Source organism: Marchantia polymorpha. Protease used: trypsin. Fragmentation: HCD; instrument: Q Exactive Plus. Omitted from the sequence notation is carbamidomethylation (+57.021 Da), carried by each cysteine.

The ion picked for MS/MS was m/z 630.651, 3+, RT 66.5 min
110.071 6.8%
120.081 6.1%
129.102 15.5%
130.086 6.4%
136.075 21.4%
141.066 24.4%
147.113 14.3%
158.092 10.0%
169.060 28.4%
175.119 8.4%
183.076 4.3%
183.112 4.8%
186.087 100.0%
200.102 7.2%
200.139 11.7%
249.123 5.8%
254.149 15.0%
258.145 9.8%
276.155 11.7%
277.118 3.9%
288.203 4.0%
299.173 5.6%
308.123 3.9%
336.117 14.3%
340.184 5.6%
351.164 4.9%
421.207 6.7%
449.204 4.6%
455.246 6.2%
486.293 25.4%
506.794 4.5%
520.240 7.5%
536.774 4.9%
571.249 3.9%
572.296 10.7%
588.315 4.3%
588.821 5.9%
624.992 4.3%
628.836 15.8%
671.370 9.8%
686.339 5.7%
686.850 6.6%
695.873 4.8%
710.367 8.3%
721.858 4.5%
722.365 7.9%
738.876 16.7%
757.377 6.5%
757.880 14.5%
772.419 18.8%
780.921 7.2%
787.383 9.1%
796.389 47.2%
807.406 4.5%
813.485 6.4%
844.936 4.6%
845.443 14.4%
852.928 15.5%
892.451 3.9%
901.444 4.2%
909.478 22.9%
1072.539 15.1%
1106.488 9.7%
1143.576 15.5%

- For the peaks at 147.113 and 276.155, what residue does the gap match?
  The peaks are 129.042 apart, matching glutamate (E) with residue mass 129.043.

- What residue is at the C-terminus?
  Lysine, symbol K.

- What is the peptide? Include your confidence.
  * ANLN[Deamidated]GYLAYHTGQPLEK: 99%

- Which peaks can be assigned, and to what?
  Imm-H: 110.071
y1-H2O: 129.102
y1-NH3: 130.086
Imm-Y: 136.075
y1: 147.113
a2: 158.092
b2-NH3: 169.060
b2: 186.087
y2-H2O: 258.145
y2: 276.155
b3: 299.173
int N[Deamidated]GY: 336.117
int PLE: 340.184
int LN[Deamidated]GY: 449.204
y8^2+: 455.246
y4: 486.293
y9^2+: 536.774
y10^2+: 572.296
y11^2+: 628.836
y6: 671.370
y12^2+: 710.367
y13^2+: 738.876
y7: 772.419
y14-H2O^2+: 787.383
y14^2+: 796.389
y15^2+: 852.928
y8-NH3: 892.451
y16-NH3^2+: 901.444
y8: 909.478
y9: 1072.539
y10: 1143.576

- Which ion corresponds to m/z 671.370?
  That's y6 at m/z 671.370, in other words the last 6 residues (GQPLEK), charge 1+.

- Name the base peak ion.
  At m/z 186.087 the ion is b2, which denotes the first 2 residues (AN), charge 1+.

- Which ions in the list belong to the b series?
  b2 and b3.

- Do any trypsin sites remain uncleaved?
  No missed sites.